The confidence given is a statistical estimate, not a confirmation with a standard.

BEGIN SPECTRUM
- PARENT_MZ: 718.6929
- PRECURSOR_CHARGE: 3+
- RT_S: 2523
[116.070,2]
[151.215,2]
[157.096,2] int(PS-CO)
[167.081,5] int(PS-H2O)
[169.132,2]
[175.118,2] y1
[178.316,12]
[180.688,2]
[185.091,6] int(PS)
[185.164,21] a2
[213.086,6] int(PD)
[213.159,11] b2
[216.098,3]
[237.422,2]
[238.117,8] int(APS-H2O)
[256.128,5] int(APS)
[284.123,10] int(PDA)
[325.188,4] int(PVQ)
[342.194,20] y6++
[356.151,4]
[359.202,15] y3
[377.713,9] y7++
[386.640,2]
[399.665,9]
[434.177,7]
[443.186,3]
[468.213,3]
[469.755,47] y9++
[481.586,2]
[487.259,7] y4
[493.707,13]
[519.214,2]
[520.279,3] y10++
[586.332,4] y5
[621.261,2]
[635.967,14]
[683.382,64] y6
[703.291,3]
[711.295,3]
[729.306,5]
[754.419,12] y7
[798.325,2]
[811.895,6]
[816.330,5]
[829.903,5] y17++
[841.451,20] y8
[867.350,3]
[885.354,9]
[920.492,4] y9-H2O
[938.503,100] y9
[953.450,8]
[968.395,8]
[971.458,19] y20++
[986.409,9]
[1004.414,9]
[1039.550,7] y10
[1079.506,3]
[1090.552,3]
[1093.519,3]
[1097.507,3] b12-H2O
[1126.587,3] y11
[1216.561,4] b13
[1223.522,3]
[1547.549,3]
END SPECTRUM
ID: LVPDAPSSSSSSTPSAPVQPSR (99%)
Mods: none
Calculated mass: 2153.0600 Da
Precursor mass error: -1.5 ppm
Matched intensity: 72%
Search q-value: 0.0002
Measured neutral mass: 2153.057 Da

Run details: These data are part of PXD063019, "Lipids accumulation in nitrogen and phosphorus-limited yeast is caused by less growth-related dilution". The study covers Yarrowia lipolytica and Rhodotorula toruloides. Conditions of this sample: strain: IFO0880; material: cells; method: label-free data-dependent acquisition, Orbitrap Fusion Lumos. Digestion: trypsin. The fragmentation method was HCD.